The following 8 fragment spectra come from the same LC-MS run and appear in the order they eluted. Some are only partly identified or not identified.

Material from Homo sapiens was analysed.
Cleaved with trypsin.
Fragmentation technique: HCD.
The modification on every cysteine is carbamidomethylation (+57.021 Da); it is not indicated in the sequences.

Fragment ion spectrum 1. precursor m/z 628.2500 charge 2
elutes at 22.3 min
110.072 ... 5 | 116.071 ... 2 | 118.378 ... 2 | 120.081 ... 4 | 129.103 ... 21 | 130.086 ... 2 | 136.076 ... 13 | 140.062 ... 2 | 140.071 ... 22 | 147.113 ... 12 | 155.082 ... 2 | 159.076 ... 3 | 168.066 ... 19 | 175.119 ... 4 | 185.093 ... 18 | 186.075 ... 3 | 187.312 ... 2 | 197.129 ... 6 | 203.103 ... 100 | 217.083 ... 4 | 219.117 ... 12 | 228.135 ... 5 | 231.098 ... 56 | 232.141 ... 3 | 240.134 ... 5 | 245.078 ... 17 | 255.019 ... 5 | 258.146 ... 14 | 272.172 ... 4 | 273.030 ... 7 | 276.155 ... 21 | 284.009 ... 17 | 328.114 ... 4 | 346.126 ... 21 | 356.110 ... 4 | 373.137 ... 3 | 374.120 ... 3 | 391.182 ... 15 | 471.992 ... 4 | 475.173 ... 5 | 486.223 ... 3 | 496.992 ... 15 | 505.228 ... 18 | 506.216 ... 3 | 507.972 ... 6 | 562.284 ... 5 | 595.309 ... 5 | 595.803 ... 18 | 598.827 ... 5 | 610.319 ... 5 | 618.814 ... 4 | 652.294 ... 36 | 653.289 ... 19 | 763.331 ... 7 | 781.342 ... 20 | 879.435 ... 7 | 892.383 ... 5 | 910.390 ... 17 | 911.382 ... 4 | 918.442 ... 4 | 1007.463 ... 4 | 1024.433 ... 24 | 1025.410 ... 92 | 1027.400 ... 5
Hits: {"TEDEQ[Deamidated]FNDEK": 0.85}
Theoretical neutral mass: 1254.4888 Da | Matched intensity: 62% | Bond coverage: 8 of 9
Fragment ions:
mz,ion
147.113,y1
276.155,y2
391.182,y3
505.228,y4
652.294,y5
781.342,y6
910.390,y7
1025.410,y8
231.098,b2
346.126,b3
475.173,b4
129.103,y1-H2O
130.086,y1-NH3
258.146,y2-H2O
763.331,y6-H2O
892.383,y7-H2O
328.114,b3-H2O
203.103,a2
217.083,internal ED-CO
245.078,internal ED
356.110,internal EDE-H2O
374.120,internal EDE
120.081,imm F

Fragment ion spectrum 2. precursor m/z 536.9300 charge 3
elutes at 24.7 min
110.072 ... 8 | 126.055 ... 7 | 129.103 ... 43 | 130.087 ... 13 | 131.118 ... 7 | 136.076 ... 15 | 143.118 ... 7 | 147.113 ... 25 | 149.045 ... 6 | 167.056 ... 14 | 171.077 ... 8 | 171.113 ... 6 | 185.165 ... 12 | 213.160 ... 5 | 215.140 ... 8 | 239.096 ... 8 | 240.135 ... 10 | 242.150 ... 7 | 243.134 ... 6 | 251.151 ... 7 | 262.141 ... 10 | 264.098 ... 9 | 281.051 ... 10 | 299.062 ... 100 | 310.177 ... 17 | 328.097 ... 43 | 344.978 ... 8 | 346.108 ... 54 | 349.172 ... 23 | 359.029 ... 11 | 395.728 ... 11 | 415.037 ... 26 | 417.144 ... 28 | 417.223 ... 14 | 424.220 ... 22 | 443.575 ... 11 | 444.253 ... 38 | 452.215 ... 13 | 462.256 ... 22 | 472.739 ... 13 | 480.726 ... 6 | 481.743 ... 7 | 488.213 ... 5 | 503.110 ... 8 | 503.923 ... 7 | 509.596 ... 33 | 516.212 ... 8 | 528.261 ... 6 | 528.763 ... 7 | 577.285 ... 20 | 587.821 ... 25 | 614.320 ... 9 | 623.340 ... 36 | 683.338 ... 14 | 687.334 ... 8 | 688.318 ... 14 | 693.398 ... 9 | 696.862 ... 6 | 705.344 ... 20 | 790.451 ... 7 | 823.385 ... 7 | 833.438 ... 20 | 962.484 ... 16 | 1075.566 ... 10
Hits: {"ESM[Oxidation]AVLEKQDISDK": 0.90}
Theoretical neutral mass: 1607.7713 Da | Matched intensity: 47% | Bond coverage: 12 of 13
Fragment ions:
mz,ion
147.113,y1
262.141,y2
349.172,y3
462.256,y4
577.285,y5
705.344,y6
833.438,y7
417.223,y7^2
962.484,y8
481.743,y8^2
1075.566,y9
587.821,y10^2
623.340,y11^2
696.862,y12^2
129.103,y1-H2O
130.087,y1-NH3
687.334,y6-H2O
688.318,y6-NH3
472.739,y8-H2O^2
346.108,b3-H2O
417.144,b4-H2O
516.212,b5-H2O
143.118,internal AV-CO
171.113,internal AV
185.165,internal VL-CO
213.160,internal VL
215.140,internal LE-CO
243.134,internal LE

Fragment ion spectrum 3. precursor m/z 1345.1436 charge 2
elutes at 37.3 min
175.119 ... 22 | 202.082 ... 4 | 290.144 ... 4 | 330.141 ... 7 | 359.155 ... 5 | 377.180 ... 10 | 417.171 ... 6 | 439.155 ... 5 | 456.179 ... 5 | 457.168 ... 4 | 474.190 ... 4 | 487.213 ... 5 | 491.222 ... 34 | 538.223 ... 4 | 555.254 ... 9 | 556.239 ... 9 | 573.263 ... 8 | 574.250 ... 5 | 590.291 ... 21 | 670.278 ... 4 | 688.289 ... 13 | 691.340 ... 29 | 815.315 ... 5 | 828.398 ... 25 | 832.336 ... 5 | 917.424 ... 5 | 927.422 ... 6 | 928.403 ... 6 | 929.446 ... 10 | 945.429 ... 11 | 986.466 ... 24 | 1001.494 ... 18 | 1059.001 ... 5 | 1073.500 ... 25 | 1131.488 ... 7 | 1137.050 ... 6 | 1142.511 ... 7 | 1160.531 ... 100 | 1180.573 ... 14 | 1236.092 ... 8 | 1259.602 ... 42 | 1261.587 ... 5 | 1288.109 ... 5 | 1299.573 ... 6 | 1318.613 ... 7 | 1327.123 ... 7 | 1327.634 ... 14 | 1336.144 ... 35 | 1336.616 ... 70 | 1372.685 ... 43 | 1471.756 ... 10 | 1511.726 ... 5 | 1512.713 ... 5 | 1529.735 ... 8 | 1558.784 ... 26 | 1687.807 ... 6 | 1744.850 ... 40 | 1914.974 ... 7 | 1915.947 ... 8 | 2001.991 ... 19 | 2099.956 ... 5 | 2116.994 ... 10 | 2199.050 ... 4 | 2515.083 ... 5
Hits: {"NSQSGVDSGIGESVLVSSGTHTVNSDR": 0.99}
Theoretical neutral mass: 2688.2587 Da | Matched intensity: 92% | Bond coverage: 26 of 26
Fragment ions:
mz,ion
175.119,y1
290.144,y2
377.180,y3
491.222,y4
590.291,y5
691.340,y6
828.398,y7
929.446,y8
986.466,y9
1073.500,y10
1160.531,y11
1259.602,y12
1372.685,y13
1471.756,y14
1558.784,y15
1687.807,y16
1744.850,y17
1914.974,y19
2001.991,y20
1001.494,y20^2
2116.994,y21
1059.001,y21^2
1137.050,y23^2
1180.573,y24^2
1288.109,y26^2
202.082,b2
330.141,b3
417.171,b4
474.190,b5
573.263,b6
688.289,b7
832.336,b9
945.429,b10
1131.488,b12
1529.735,b16
2099.956,b22
2199.050,b23
1142.511,y11-H2O
1236.092,y25-NH3^2
456.179,b5-H2O
457.168,b5-NH3
555.254,b6-H2O
556.239,b6-NH3
670.278,b7-H2O
815.315,b9-NH3
927.422,b10-H2O
928.403,b10-NH3
1299.573,b14-H2O
1511.726,b16-H2O
1512.713,b16-NH3
1336.144,p-H2O^2
1336.616,p-NH3^2
359.155,internal SGVD

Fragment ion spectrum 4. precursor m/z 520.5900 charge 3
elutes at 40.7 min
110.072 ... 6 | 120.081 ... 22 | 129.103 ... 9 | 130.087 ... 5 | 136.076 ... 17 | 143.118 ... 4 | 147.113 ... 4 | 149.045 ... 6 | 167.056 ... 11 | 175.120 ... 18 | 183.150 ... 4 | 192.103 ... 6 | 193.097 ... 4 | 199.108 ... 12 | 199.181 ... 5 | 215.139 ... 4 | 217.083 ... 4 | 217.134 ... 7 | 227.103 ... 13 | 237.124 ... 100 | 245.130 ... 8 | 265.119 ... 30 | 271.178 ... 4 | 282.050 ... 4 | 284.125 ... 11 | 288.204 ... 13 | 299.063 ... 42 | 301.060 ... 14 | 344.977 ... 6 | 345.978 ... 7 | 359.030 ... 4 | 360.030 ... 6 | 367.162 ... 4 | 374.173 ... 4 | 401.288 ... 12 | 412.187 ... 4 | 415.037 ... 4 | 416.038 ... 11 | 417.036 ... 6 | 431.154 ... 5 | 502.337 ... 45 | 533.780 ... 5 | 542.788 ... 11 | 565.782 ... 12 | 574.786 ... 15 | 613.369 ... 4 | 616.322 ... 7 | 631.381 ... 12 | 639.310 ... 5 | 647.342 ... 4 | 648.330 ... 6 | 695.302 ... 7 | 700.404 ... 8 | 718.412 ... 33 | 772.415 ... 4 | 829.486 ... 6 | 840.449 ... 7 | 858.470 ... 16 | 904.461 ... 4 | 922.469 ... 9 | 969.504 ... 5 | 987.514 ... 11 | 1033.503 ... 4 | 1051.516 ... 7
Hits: {"TYFPEGM[Oxidation]SETLIR": 0.99}
Theoretical neutral mass: 1558.7337 Da | Matched intensity: 69% | Bond coverage: 11 of 12
Fragment ions:
mz,ion
175.120,y1
288.204,y2
401.288,y3
502.337,y4
631.381,y5
718.412,y6
922.469,y8
1051.516,y9
574.786,y10^2
265.119,b2
412.187,b3
695.302,b6
271.178,y2-NH3
613.369,y5-H2O
700.404,y6-H2O
858.470,y8-CH4SO
904.461,y8-H2O
987.514,y9-CH4SO
1033.503,y9-H2O
542.788,y10-CH4SO^2
565.782,y10-H2O^2
639.310,y11-H2O^2
237.124,a2
199.108,internal PE-CO
215.139,internal TL
217.083,internal SE
217.134,internal FP-CO
227.103,internal PE
245.130,internal FP
284.125,internal PEG
374.173,internal FPE
120.081,imm F
136.076,imm Y

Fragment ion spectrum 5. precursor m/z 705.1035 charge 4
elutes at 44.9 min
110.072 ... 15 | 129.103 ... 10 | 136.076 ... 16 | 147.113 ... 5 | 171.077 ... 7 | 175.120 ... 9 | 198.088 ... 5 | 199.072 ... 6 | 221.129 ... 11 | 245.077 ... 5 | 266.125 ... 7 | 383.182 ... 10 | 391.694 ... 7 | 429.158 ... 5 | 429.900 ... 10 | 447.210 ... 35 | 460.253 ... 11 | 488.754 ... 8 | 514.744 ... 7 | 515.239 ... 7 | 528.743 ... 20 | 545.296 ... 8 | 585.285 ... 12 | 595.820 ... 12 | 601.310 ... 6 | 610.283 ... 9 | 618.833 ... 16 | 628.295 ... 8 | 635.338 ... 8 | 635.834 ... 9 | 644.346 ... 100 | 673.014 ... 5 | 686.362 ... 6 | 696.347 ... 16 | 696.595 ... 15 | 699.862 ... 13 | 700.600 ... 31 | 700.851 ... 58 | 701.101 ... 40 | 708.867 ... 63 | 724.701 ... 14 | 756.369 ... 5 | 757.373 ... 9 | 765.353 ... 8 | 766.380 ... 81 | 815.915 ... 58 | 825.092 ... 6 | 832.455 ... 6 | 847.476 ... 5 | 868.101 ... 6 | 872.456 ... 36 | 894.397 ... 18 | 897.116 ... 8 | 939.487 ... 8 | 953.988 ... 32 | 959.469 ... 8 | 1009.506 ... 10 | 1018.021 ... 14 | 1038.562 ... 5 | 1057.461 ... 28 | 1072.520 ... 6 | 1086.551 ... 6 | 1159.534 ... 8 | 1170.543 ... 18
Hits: {"QSETSIHQYLVDEPTLSWSRPSTR": 0.99}
Theoretical neutral mass: 2816.3729 Da | Matched intensity: 84% | Bond coverage: 16 of 23
Fragment ions:
mz,ion
175.120,y1
460.253,y4
488.754,y8^2
545.296,y9^2
595.820,y10^2
644.346,y11^2
429.900,y11^3
708.867,y12^2
766.380,y13^2
815.915,y14^2
872.456,y15^2
953.988,y16^2
1018.021,y17^2
1086.551,y18^2
724.701,y18^3
825.092,y21^3
868.101,y22^3
897.116,y23^3
686.362,y6-NH3
959.469,y8-NH3
635.338,y11-H2O^2
635.834,y11-NH3^2
699.862,y12-H2O^2
757.373,y13-H2O^2
1009.506,y17-NH3^2
198.088,b2-H2O
199.072,b2-NH3
628.295,b6-H2O
765.353,b7-H2O
383.182,b7-H2O^2
894.397,b8-NH3
447.210,b8-H2O^2
1057.461,b9-NH3
528.743,b9-H2O^2
1170.543,b10-NH3
585.285,b10-H2O^2
700.600,p-H2O^4
700.851,p-NH3^4
245.077,internal DE
266.125,internal HQ
110.072,imm H
136.076,imm Y
701.101,p-NH3^4 13C

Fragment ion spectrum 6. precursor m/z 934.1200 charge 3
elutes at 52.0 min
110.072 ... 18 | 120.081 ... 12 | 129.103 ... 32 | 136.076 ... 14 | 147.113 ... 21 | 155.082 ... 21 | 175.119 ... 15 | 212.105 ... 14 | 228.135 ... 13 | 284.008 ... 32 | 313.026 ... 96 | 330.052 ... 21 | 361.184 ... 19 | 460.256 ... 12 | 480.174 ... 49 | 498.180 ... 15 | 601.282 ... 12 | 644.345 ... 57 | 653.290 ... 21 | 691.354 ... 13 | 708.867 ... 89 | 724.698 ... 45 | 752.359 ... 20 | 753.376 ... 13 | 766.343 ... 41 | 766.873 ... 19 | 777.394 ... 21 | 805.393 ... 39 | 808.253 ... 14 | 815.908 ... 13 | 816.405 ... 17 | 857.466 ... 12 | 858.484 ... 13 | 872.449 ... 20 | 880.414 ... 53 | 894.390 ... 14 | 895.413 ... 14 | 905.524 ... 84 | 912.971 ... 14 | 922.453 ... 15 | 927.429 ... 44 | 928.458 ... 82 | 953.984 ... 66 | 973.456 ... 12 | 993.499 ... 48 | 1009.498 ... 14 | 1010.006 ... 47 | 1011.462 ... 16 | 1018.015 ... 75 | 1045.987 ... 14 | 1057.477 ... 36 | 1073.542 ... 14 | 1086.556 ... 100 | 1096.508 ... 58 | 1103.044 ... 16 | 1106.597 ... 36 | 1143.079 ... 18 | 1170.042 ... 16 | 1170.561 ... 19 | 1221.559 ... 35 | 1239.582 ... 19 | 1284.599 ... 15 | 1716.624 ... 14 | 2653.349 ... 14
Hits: {"[Gln->pyro-Glu]-QSETSIHQYLVDEPTLSWSRPSTR": 0.90}
Theoretical neutral mass: 2799.3464 Da | Matched intensity: 39% | Bond coverage: 10 of 23
Fragment ions:
mz,ion
175.119,y1
460.256,y4
644.345,y11^2
708.867,y12^2
815.908,y14^2
872.449,y15^2
953.984,y16^2
1018.015,y17^2
1086.556,y18^2
1143.079,y19^2
766.343,b7
894.390,b8
1057.477,b9
1170.561,b10
1009.498,y17-NH3^2
498.180,b5-H2O
928.458,p-NH3^3
110.072,imm H
136.076,imm Y
816.405,y14^2 13C

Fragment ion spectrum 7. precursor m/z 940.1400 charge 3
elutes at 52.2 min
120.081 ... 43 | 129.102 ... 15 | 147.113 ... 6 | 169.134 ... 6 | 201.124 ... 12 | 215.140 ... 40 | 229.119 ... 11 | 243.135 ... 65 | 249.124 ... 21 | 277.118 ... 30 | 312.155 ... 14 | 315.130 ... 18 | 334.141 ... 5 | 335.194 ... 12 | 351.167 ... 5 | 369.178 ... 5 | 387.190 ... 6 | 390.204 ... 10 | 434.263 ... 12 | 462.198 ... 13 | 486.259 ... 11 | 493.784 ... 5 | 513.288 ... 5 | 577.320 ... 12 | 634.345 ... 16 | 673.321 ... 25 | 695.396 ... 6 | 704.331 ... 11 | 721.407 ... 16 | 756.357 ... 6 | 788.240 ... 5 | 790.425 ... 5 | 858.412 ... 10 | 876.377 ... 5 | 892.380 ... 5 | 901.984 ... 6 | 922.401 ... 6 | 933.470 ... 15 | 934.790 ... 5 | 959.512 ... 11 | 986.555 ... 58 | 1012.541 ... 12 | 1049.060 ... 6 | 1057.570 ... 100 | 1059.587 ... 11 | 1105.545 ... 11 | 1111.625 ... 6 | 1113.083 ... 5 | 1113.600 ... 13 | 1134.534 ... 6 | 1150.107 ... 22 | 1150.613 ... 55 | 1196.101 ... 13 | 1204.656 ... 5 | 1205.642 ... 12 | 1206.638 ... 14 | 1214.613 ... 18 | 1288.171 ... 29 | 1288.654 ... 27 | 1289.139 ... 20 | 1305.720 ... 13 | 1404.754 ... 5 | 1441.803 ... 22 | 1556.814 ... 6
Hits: {"IEFEGQPVDFVDPNKQNLIAEVSTK picked at isotope +1": 0.90}
Theoretical neutral mass: 2816.4232 Da | Matched intensity: 68% | Bond coverage: 13 of 24
Fragment ions:
mz,ion
147.113,y1
335.194,y3
434.263,y4
634.345,y6
1441.803,y13
721.407,y13^2
1556.814,y14
901.984,y16^2
959.512,y17^2
1057.570,y19^2
1150.107,y21^2
1214.613,y22^2
1288.171,y23^2
243.135,b2
390.204,b3
704.331,b6
858.412,b15^2
129.102,y1-H2O
1049.060,y19-NH3^2
1113.083,y20-NH3^2
215.140,a2
201.124,internal EV-CO
229.119,internal EV
249.124,internal EF-CO
277.118,internal EF
312.155,internal PVD
315.130,internal EGQ
334.141,internal FEG
387.190,internal AEVS
462.198,internal FEGQ
673.321,internal PVDFVD
120.081,imm F
1150.613,y21^2 13C

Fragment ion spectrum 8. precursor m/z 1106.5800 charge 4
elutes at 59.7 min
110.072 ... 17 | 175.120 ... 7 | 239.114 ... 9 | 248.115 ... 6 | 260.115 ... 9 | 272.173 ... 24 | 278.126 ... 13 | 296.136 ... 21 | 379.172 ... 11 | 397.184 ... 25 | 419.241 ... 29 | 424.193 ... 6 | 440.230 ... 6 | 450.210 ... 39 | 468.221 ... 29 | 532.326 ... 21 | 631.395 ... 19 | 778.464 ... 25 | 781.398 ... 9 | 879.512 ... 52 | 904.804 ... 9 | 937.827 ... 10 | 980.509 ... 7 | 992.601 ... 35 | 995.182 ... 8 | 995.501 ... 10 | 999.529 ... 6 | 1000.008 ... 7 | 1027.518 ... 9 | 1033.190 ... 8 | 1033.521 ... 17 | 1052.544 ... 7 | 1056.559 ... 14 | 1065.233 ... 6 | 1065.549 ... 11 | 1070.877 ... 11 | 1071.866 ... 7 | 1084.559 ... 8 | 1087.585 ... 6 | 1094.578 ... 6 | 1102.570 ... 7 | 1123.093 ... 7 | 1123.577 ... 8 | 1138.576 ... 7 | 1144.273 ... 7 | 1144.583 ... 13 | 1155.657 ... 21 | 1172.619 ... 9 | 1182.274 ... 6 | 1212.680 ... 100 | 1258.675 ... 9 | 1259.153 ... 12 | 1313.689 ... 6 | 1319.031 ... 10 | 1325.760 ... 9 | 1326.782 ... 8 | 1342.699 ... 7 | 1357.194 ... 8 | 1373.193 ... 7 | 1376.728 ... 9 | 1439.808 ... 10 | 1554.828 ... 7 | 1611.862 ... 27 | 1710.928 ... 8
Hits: {"ASHTAPQVLFSHREPPLELKDTDAAVGDNIGYITFVLFPR picked at isotope +1": 0.50, "ASHTAPQ[Deamidated]VLFSHREPPLELKDTDAAVGDNIGYITFVLFPR": 0.40}
A deamidated peptide is hard to tell from a heavier isotope of the unmodified one.
Fragment ions for the first candidate:
mz,ion
175.120,y1
272.173,y2
419.241,y3
532.326,y4
631.395,y5
778.464,y6
879.512,y7
992.601,y8
1155.657,y9
1212.680,y10
1325.760,y11
1439.808,y12
1554.828,y13
1611.862,y14
1710.928,y15
1319.031,y35^3
1342.699,y36^3
296.136,b3
397.184,b4
468.221,b5
1052.544,b10
781.398,b14^2
999.529,b18^2
904.804,b25^3
937.827,b26^3
995.182,b28^3
1033.190,b29^3
1070.877,b30^3
278.126,b3-H2O
379.172,b4-H2O
450.210,b5-H2O
239.114,internal HT
110.072,imm H
1033.521,b29^3 13C